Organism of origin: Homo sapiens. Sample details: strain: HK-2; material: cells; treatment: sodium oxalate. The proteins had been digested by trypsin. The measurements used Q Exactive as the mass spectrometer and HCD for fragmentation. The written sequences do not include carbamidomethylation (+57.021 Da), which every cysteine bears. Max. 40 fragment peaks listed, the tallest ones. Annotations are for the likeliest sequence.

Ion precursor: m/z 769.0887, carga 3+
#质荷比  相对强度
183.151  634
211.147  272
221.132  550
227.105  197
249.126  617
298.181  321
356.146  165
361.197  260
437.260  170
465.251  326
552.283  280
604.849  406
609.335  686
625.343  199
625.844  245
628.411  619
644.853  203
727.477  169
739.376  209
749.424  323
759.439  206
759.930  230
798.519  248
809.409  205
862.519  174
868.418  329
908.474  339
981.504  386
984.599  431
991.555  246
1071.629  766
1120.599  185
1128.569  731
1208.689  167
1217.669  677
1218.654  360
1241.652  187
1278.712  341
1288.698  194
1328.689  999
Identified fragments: 1278.712 [y12]; 625.343 [b6-NH3]
Peptide matches: {"GIMQLVGQAEPESVLLVHGEAK": "possible", "MLPTPAKFHYVFNLRDLSR": "unlikely"}
Different peptides fit this precursor.
Observed mass: 2304.244 Da